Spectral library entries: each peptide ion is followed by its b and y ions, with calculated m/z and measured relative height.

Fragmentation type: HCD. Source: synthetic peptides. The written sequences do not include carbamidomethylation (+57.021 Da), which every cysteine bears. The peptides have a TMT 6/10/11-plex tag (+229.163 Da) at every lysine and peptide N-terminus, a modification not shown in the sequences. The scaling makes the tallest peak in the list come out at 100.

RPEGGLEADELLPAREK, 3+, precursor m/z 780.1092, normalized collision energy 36
331.21 3 y3^2
376.28 31 y1
386.27 57 b1
415.26 28 y5^2
471.80 4 y6^2
484.77 6 b7^2
505.32 13 y2
520.29 2 b8^2
528.34 44 y7^2
577.80 33 b9^2
592.86 100 y8^2
612.37 16 b3
642.33 56 b10^2
650.38 7 y9^2
685.90 24 y10^2
698.87 36 b11^2
750.42 6 y11^2
755.41 27 b12^2
829.51 41 y5
839.49 3 b6
863.98 23 y14^2
917.50 8 b15^2
928.50 6 y15^2
942.59 8 y6
968.54 22 b7
977.03 73 y16^2
982.03 7 b16^2
1039.57 5 b8
1154.60 67 b9
1184.72 6 y8
1283.64 21 b10
1299.75 5 y9
1370.78 5 y10
1396.73 8 b11
1509.81 9 b12

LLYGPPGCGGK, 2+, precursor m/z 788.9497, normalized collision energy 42
343.25 100 b1
376.28 11 y1
402.72 4 y6^2
433.30 8 y2
451.24 7 y7^2
456.34 53 b2
490.32 18 y3
619.40 17 b3
650.35 8 y4
676.42 16 b4
707.37 11 y5
804.42 28 y6
901.48 19 y7
958.50 14 y8
1121.56 3 y9
1234.65 2 y10

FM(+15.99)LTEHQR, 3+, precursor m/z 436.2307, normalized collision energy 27
175.12 22 y1
220.62 57 y3^2
285.14 9 y4^2
303.18 44 y2
335.67 25 y5^2
377.24 42 b1
392.21 6 y6^2
440.24 100 y3
465.73 4 y7^2
502.76 7 b6^2
524.27 68 b2
566.79 5 b7^2
569.28 80 y4
637.36 25 b3
670.33 39 y5
738.41 8 b4
783.41 7 y6
867.45 9 b5

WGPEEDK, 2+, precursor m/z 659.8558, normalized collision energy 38
376.28 100 y1
416.25 51 b1
423.72 2 y5^2
473.27 23 b2
491.30 19 y2
620.35 14 y3
699.37 9 b4
749.39 5 y4
828.41 6 b5
846.44 19 y5
903.46 36 y6
943.44 11 b6

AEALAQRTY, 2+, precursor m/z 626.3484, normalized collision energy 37
182.08 13 y1
283.13 16 y2
301.21 20 b1
430.25 41 b2
439.23 7 y3
485.29 24 b7^2
501.29 72 b3
535.81 4 b8^2
567.29 5 y4
614.37 100 b4
638.33 11 y5
685.41 66 b5
751.41 13 y6
813.47 29 b6
822.45 39 y7
951.49 30 y8

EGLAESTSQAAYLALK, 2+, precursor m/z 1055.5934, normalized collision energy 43
359.21 60 b1
376.28 100 y1
416.23 79 b2
489.36 63 y2
529.32 97 b3
560.40 60 y3
600.36 68 b4
673.48 29 y4
729.40 72 b5
816.43 36 b6
836.54 18 y5
907.58 13 y6
917.48 23 b7
978.62 7 y7
1004.51 18 b8
1106.68 2 y8
1132.57 31 b9
1193.71 5 y9
1203.61 28 b10
1274.64 26 b11
1381.79 2 y11
1437.71 8 b12
1550.79 3 b13

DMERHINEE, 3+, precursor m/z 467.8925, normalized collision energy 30
148.06 25 y1
277.10 4 y2
345.20 13 b1
381.19 18 b4^2
391.15 4 y3
449.72 95 b5^2
476.24 2 b2
506.27 61 b6^2
529.24 2 y8^2
563.29 100 b7^2
605.28 6 b3
627.81 53 b8^2
761.38 4 b4
898.44 1 b5

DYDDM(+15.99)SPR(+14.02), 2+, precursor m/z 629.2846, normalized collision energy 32
189.13 12 y1
286.19 20 y2
345.20 34 b1
373.22 8 y3
508.26 7 b2
520.25 47 y4
623.29 49 b3
635.28 22 y5
738.31 100 b4
750.31 2 y6
885.35 8 b5
913.37 13 y7
972.38 17 b6

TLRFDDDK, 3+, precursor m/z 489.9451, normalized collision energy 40
300.71 32 b3^2
331.22 36 b1
374.24 3 b4^2
376.28 100 y1
431.75 84 b5^2
444.30 29 b2
489.27 82 b6^2
491.30 57 y2
512.77 4 y6^2
546.78 47 b7^2
569.31 7 y7^2
606.33 45 y3
721.36 21 y4
862.50 3 b5
868.42 12 y5